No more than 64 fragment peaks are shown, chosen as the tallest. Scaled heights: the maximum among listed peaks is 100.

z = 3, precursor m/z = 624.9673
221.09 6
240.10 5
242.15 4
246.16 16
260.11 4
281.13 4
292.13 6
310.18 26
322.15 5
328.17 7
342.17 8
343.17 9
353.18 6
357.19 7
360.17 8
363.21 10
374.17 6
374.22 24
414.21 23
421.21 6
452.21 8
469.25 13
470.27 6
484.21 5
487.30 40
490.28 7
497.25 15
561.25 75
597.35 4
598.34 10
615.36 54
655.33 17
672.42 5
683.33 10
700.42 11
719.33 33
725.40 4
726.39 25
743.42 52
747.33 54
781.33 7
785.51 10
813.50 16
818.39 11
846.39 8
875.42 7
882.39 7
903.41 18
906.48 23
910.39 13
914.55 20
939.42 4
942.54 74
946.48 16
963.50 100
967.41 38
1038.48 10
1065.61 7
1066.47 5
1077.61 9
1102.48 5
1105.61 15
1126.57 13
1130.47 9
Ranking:
* RGEAM(+15.99)WYGYQQLQAR, 0.99
Modifications: oxidation on M5
Chemical formula: C82H121N25O24S
Precursor error: +3.4 ppm
Matched intensity: 68%
Order not fixed by the main ion series: R1-E3, A14-R15
Interpreted peaks: 221.09 -> int. YG; 242.15 -> int. QL; 246.16 -> y2; 281.13 -> b5^2; 292.13 -> int. YQ; 343.17 -> b3; 357.19 -> y3-NH3; 374.17 -> b6^2; 374.22 -> y3; 414.21 -> b4; 484.21 -> b8^2; 487.30 -> y4; 497.25 -> b5-CH4SO; 561.25 -> b5; 598.34 -> y5-NH3; 615.36 -> y5; 683.33 -> b6-CH4SO; 719.33 -> a6; 726.39 -> y6-NH3; 743.42 -> y6; 747.33 -> b6; 846.39 -> b7-CH4SO; 882.39 -> a7; 903.41 -> b8-CH4SO; 906.48 -> y7; 910.39 -> b7; 939.42 -> a8; 946.48 -> y8-NH3; 963.50 -> y8; 967.41 -> b8; 1066.47 -> b9-CH4SO; 1102.48 -> a9; 1126.57 -> y9; 1130.47 -> b9

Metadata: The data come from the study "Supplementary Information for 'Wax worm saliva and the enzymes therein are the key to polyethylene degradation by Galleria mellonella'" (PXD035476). Sample source (organism): Galleria mellonella. Sample details: material: saliva; time: larva; medium: beeswax. Enzymatic digestion was performed using trypsin. The experiment used Q Exactive HF as its mass spectrometer.